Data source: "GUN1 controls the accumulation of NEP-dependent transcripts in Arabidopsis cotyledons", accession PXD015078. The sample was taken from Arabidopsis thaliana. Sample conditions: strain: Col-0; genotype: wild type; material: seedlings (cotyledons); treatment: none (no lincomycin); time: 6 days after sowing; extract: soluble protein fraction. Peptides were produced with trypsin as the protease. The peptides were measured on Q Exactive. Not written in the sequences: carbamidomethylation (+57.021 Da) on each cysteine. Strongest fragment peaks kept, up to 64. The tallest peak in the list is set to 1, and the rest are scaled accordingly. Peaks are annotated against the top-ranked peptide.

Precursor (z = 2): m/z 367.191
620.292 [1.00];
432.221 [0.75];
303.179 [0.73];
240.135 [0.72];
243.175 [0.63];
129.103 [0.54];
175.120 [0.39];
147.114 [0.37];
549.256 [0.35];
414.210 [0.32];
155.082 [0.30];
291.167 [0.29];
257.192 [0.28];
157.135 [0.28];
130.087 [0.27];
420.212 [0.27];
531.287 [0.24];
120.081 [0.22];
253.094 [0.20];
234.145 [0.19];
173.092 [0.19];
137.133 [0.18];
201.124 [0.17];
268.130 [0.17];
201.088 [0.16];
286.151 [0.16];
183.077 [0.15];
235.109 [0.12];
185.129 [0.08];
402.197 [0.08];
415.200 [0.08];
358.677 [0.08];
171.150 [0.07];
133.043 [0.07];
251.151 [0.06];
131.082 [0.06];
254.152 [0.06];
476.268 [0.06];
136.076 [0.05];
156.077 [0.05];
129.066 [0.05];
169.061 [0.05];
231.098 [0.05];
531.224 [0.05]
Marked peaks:
147.114 → y1 +K
234.145 → y2 +S
291.167 → y3 +G
420.212 → y4 +E
549.256 → y5 +E
620.292 → y6 +A
185.129 → b2 +IA
129.103 → y1-H2O
130.087 → y1-NH3
402.197 → y4-H2O
157.135 → a2
358.677 → p-NH3++
Top candidate: IAEEGSK (0.99)
Chemical formula: C30H52N8O13 | Monoisotopic mass: 732.3654 Da | Cleavages seen: 6 of 6 | Observed mass: 732.367 Da | Residues the ladder does not order: none